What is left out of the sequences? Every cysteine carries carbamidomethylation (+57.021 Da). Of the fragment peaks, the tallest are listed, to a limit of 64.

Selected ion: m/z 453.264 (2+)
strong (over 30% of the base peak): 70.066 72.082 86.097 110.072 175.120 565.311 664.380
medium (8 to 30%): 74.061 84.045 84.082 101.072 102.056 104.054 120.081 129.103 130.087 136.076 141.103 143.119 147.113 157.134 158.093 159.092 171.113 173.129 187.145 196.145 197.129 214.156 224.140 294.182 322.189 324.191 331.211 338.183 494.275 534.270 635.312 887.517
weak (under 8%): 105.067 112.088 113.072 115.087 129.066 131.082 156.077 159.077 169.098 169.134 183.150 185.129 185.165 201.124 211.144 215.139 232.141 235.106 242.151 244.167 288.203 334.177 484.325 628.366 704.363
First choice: QLVAYVGR, probability 99%
Chemical formula: C41H68N12O11 | Calculated mass: 904.5131 Da | Share of listed intensity explained: 47% | Bonds covered: 6 of 7 | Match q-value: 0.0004 | Source protein: Aminopeptidase N (pepN6, A0ABY3Z650) | Location: 402-409 | Taxon: Streptomyces rimosus | Measured neutral mass: 904.513 Da | Residues the ladder does not order: Q1-L2
Fragment matches: 72.082: immonium V, 84.045: immonium Q-NH3, 86.097: immonium L/I, 101.072: a1, 112.088: immonium R-NH3, 136.076: immonium Y, 143.119: int. VA-CO, 158.093: y1-NH3, 171.113: int. VA, 175.120: y1, 214.156: a2, 224.140: b2-H2O, 232.141: y2, 235.106: int. AY, 242.151: b2, 324.191: b3-NH3, 331.211: y3, 334.177: int. VAY, 494.275: y4, 565.311: y5, 664.380: y6

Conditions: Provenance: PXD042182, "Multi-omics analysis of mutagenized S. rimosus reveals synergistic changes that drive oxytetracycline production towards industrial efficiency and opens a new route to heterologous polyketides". Species sampled: Streptomyces rimosus subsp. rimosus. Recorded for this sample: material: cells. Enzyme used for proteolysis: trypsin. Instrument = Q Exactive HF. Multiply charged fragments may be listed at their singly charged m/z, since the data were charge-deconvoluted.